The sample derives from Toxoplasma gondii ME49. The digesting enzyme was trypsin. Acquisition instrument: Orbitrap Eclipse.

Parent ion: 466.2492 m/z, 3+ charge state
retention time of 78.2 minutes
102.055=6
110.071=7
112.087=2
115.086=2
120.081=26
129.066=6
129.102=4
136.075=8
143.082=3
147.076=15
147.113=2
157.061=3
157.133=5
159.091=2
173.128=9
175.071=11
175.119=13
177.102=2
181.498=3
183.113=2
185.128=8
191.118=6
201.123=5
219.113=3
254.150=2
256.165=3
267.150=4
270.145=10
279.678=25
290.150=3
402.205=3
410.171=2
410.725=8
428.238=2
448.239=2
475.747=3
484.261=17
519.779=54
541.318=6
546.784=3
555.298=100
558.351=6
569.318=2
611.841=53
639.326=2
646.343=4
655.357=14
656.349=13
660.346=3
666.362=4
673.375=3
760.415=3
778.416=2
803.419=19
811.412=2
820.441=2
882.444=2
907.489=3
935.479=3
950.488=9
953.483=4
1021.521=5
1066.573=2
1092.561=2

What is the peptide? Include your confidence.
1. SSLAAFFDLNRR, firm

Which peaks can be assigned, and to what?
immonium R-NH3 at 112.087, int AA-CO at 115.086, immonium F at 120.081, int AA at 143.082, a2 at 147.076, b2-H2O at 157.061, int LA-CO at 157.133, int SL-CO at 173.128, b2 at 175.071, y1 at 175.119, int SL-H2O at 183.113, int LA at 185.128, int AF-CO at 191.118, int SL at 201.123, int AF at 219.113, int LAA at 256.165, b3-H2O at 270.145, y4++ at 279.678, int AAF at 290.150, int FFD at 410.171, y6++ at 410.725, y3-NH3 at 428.238, y7-NH3++ at 475.747, y7++ at 484.261, y8++ at 519.779, y4-NH3 at 541.318, y9-NH3++ at 546.784, y9++ at 555.298, y4 at 558.351, y10++ at 611.841, y11-H2O++ at 646.343, y11++ at 655.357, y5-NH3 at 656.349, y5 at 673.375, y6-NH3 at 803.419, y6 at 820.441, y7-NH3 at 950.488, y8-NH3 at 1021.521, y9-NH3 at 1092.561